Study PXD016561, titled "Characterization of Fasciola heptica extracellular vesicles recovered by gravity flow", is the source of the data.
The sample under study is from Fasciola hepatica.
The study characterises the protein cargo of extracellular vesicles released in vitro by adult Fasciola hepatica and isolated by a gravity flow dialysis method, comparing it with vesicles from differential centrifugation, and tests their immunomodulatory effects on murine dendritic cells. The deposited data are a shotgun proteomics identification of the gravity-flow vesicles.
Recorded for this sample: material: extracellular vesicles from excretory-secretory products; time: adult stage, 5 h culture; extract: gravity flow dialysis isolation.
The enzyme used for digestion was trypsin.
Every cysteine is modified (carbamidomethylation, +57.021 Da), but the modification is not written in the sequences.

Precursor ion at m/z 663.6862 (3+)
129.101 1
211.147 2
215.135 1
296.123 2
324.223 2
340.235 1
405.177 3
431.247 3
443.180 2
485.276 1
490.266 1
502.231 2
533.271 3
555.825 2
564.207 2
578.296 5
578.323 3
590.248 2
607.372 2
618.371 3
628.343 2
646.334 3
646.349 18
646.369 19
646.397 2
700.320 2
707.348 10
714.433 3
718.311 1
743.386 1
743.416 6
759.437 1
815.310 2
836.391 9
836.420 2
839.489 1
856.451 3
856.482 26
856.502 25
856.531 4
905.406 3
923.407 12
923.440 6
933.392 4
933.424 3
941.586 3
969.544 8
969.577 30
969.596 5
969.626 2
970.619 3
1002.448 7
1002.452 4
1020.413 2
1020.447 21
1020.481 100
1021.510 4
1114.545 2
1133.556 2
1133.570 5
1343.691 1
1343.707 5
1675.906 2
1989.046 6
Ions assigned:
1020.481: y8
969.577: b9
856.502: b8
646.349: b6
923.407: y7
707.348: y5
836.391: y6
1989.046: precursor
743.416: b7
578.296: y4
1002.452: y8-H2O
941.586: a9
905.406: y7-H2O
405.177: internal EFQ
533.271: b5
443.180: internal PSEE
1133.556: y9
628.343: b6-H2O
590.248: internal PSEEF
502.231: y8-NH3++
1343.691: y11
Call: KFGEAIPILPSEEFQQR
Confidence: 0.99
Cleavages seen: 9 of 16; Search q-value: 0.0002; From protein: Glutamate dehydrogenase (D915_003019, A0A4E0RBR4); Taxon: Fasciola hepatica